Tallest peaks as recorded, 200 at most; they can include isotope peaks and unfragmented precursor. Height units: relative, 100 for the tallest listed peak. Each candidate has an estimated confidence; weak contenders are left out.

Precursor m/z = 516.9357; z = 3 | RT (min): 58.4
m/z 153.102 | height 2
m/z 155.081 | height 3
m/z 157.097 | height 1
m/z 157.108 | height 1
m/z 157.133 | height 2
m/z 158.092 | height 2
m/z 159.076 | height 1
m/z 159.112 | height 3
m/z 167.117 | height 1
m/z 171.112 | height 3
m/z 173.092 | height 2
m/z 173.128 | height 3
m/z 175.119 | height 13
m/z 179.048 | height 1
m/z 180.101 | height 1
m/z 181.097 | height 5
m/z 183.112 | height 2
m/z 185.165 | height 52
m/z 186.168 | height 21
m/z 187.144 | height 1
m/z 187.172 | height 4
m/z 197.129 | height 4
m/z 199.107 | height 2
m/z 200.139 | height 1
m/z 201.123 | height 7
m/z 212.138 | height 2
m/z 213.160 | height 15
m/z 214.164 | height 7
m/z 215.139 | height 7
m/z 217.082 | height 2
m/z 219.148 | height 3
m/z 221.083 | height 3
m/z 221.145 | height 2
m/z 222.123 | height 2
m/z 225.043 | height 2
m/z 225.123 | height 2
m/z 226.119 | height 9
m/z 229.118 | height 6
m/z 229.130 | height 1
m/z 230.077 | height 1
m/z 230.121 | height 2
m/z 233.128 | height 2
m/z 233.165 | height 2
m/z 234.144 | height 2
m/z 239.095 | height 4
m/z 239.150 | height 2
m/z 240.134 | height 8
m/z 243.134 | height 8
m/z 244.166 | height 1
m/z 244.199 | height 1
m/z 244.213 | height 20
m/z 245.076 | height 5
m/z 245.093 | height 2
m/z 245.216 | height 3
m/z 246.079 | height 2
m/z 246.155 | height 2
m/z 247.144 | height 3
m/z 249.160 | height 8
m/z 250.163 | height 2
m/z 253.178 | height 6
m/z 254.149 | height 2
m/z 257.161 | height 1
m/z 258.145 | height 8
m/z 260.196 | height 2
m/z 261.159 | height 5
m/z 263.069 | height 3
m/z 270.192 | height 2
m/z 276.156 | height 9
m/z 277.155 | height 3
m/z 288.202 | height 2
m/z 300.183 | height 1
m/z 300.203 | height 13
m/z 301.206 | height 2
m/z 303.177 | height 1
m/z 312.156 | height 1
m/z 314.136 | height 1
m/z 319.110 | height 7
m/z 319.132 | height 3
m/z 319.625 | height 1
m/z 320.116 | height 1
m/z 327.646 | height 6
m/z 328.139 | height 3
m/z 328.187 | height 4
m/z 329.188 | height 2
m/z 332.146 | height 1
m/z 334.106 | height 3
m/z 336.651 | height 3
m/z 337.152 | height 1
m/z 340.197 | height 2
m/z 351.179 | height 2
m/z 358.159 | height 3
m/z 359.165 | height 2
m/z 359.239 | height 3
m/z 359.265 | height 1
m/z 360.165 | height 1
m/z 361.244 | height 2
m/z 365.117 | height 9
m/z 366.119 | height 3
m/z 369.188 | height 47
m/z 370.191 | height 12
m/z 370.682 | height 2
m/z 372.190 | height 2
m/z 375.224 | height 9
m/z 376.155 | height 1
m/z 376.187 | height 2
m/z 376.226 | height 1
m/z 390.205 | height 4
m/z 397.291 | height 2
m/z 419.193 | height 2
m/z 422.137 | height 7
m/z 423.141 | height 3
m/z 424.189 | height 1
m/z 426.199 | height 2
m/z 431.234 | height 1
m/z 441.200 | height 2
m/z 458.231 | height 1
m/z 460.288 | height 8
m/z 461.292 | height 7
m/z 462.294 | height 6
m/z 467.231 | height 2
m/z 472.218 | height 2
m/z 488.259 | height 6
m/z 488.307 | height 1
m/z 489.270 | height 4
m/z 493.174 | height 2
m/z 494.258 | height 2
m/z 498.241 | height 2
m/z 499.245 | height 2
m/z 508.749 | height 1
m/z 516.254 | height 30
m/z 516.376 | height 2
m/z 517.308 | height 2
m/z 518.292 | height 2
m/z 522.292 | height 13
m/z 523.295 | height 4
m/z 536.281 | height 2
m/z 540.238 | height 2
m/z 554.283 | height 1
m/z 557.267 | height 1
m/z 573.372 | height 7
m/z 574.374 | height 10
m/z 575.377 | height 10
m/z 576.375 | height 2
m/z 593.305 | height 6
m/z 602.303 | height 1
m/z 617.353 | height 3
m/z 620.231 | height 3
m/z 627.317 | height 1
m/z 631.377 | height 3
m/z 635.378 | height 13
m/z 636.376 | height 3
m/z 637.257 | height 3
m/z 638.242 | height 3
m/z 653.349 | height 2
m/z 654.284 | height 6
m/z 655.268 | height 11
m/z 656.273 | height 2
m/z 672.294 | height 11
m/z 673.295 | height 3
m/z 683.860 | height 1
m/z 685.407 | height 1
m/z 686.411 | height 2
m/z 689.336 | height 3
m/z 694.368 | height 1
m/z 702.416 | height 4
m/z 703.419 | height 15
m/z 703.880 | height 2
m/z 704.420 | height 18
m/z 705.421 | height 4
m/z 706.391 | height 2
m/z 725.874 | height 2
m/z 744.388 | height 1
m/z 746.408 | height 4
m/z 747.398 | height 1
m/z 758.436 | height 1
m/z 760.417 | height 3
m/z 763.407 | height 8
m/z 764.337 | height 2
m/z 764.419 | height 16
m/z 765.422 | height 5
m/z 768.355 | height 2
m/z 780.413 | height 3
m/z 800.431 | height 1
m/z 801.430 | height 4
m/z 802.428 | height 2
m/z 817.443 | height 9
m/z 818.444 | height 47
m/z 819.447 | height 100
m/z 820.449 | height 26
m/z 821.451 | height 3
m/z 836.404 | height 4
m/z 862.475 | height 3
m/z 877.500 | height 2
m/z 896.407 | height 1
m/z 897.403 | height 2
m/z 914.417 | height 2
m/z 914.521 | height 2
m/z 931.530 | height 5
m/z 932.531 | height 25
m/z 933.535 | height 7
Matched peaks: 764.419 [y6], 522.292 [y4], 635.378 [y5], 672.294 [b6], 655.268 [b6-NH3], 276.156 [y2], 375.224 [y3], 240.134 [b2-NH3], 258.145 [y2-H2O], 327.646 [b6-H2O++], 488.259 [y8-NH3++], 654.284 [b6-H2O], 765.422 [y6 iso1], 746.408 [y6-H2O], 523.295 [y4 iso1], 328.139 [b6-NH3++], 336.651 [b6++], 673.295 [b6 iso1], 636.376 [y5 iso1], 239.150 [b2-H2O], 656.273 [b6-NH3 iso1], 540.238 [b5-NH3], 768.355 [b7-NH3], 897.403 [b8-NH3], 877.500 [y7], 426.199 [b4-NH3], 914.417 [b8], 896.407 [b8-H2O], 376.226 [y3 iso1], 747.398 [y6-NH3], 257.161 [b2], 337.152 [b6++ iso1], 557.267 [b5]
Hits:
1) QKGENDLEIFVEK	99%
PTMs: none | Mass error: +1.4 ppm | Intensity explained: 15% | Bonds covered: 8 of 12 | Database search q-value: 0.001 | Protein match: 4-alpha-glucanotransferase (EHI_084680, C4M1J9) | Measured neutral mass: 1547.785 Da | Residues whose order the peaks leave open: Q1-K2, G3-N5, E12-K13

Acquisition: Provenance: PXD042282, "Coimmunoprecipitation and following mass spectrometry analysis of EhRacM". The sample is from Entamoeba histolytica HM-1:IMSS. Sample conditions: strain: HM-1:IMSS; material: trophozoites; genotype: HA-EhRacM overexpression; treatment: DSP crosslinking; medium: BIS medium; extract: anti-HA co-immunoprecipitation eluate. Enzymatic digestion was performed using trypsin. Which instrument? Orbitrap Fusion Lumos.